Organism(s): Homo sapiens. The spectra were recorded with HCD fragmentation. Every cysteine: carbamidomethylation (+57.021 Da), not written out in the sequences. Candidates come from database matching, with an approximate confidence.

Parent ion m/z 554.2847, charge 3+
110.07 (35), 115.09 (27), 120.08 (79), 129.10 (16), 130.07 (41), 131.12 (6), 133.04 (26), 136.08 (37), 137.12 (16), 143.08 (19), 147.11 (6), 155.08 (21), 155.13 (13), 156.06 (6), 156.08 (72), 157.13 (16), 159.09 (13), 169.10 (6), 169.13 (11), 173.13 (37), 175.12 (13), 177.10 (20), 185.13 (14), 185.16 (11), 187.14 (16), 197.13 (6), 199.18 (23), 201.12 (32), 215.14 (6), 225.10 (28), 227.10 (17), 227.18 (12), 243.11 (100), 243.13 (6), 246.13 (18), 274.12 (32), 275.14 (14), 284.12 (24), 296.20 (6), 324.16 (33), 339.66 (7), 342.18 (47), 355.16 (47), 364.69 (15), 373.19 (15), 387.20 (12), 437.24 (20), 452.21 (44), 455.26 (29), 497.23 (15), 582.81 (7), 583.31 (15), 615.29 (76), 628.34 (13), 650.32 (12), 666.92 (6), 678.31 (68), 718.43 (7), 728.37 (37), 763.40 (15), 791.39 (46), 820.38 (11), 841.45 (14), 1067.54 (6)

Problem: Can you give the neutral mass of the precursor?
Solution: The expression (m/z − 1.00728) × 3 evaluates to 1659.832 Da.

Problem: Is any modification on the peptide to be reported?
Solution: Negative.

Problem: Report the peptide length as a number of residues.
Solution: The peptide has 16 residues.

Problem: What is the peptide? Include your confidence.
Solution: AAPGEAPPELLCLVSH
Confidence in the match: firm, 99%

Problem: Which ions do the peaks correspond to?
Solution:
156.08  y(1)
243.11  y(2)
342.18  y(3)
455.26  y(4)
615.29  y(5)
728.37  y(6)
364.69  y(6)++
841.45  y(7)
582.81  y(10)++
143.08  b(2)
497.23  b(6)
820.38  b(9)
225.10  y(2)-H2O
115.09  a(2)
284.12  int(PGE)
324.16  int(PPE)
355.16  int(APGE)
387.20  int(LLC)
437.24  int(PPEL)
452.21  int(PGEAP)
110.07  immonium H
133.04  immonium C(cam)

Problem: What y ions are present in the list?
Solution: y1, y2, y3, y4, y5, y6, y7 and y10.

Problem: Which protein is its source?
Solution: Tapasin (TAPBP, O15533), residues 304 to 319.

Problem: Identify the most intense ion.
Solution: The identity of the m/z 243.11 peak is y(2): the last 2 residues (SH), charge 1+.

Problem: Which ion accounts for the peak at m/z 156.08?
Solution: Peak at m/z 156.08, assigned y(1): the last residue (H), charge 1+.